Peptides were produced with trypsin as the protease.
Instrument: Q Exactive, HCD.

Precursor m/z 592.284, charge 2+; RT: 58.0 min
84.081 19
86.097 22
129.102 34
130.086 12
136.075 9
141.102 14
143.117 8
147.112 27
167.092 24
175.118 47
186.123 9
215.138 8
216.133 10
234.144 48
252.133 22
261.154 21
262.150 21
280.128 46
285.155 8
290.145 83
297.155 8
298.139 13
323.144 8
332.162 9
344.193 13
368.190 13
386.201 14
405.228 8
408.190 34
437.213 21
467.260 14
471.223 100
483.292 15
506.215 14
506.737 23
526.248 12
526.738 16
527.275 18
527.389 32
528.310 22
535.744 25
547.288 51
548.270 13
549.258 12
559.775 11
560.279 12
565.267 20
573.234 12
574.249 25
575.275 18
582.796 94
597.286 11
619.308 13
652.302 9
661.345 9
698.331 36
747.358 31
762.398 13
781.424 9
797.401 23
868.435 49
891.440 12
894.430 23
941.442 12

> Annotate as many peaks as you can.
m/z 175.12: y1+ +R
m/z 290.15: y2+ +D
m/z 506.22: y4+ +TD
m/z 619.31: y5+ +I
m/z 747.36: y6+ +Q
m/z 941.44: y7+ +H[+57.0215]
m/z 471.22: y7++
m/z 535.74: y8++ +E
m/z 437.21: b3+ +IEH[+57.0215]
m/z 565.27: b4+ +Q
m/z 894.43: b7+ +ITD
m/z 526.74: y8-H2O++
m/z 215.14: a2+
m/z 86.10: L/I immonium

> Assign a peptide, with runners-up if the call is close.
- IEH[+57.0215]QITDDR (90%)

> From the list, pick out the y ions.
y1, y2, y4, y5, y6, y7 and y8.

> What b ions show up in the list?
b3, b4 and b7.

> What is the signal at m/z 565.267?
Identity of m/z 565.267: b4+ - the first 4 residues (IEHQ), charge 1+.

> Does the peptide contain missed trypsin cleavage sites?
Missed cleavages: none.